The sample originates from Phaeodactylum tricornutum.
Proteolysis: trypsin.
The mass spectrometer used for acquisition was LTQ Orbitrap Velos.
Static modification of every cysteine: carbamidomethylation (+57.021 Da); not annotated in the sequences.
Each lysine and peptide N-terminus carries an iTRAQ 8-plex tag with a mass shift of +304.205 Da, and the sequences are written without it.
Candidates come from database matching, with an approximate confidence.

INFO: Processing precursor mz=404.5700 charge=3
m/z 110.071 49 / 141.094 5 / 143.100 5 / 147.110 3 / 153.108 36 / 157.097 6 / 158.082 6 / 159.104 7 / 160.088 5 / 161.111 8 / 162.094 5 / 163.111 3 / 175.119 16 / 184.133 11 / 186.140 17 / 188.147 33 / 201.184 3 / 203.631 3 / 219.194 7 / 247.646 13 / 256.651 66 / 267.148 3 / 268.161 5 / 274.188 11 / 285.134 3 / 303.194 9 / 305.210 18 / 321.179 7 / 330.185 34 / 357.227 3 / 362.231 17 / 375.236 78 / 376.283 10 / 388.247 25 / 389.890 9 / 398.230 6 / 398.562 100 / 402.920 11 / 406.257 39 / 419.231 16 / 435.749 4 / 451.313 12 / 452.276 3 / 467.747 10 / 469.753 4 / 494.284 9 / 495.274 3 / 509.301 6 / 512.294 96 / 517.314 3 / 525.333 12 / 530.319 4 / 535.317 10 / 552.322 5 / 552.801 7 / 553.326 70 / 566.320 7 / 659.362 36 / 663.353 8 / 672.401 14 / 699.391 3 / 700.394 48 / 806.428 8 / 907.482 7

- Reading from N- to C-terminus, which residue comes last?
  R = arginine.

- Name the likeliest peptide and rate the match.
  TFFHTVR
Probability correct: 0.90
Other possibilities: none in contention

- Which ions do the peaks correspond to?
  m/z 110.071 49 [immonium H] / 141.094 5 [none] / 143.100 5 [none] / 147.110 3 [none] / 153.108 36 [none] / 157.097 6 [none] / 158.082 6 [none] / 159.104 7 [none] / 160.088 5 [none] / 161.111 8 [none] / 162.094 5 [none] / 163.111 3 [none] / 175.119 16 [y1] / 184.133 11 [none] / 186.140 17 [none] / 188.147 33 [none] / 201.184 3 [none] / 203.631 3 [none] / 219.194 7 [none] / 247.646 13 [y4-18^2] / 256.651 66 [y4^2] / 267.148 3 [none] / 268.161 5 [none] / 274.188 11 [y2] / 285.134 3 [int FH] / 303.194 9 [none] / 305.210 18 [cleaved tag] / 321.179 7 [y5-18^2] / 330.185 34 [y5^2] / 357.227 3 [y3-18] / 362.231 17 [none] / 375.236 78 [y3] / 376.283 10 [none] / 388.247 25 [none] / 389.890 9 [none] / 398.230 6 [none] / 398.562 100 [precursor-18^3] / 402.920 11 [none] / 406.257 39 [b1] / 419.231 16 [b4^2] / 435.749 4 [none] / 451.313 12 [none] / 452.276 3 [none] / 467.747 10 [none] / 469.753 4 [b5^2] / 494.284 9 [y4-18] / 495.274 3 [y4-17] / 509.301 6 [none] / 512.294 96 [y4] / 517.314 3 [none] / 525.333 12 [a2] / 530.319 4 [none] / 535.317 10 [b2-18] / 552.322 5 [none] / 552.801 7 [none] / 553.326 70 [b2] / 566.320 7 [none] / 659.362 36 [y5] / 663.353 8 [none] / 672.401 14 [a3] / 699.391 3 [none] / 700.394 48 [b3] / 806.428 8 [y6] / 907.482 7 [none]

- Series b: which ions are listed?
  b1, b2, b3, b4 and b5.

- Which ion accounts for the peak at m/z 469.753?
  Identity of m/z 469.753: b5^2 - the first 5 residues (TFFHT), charge 2+.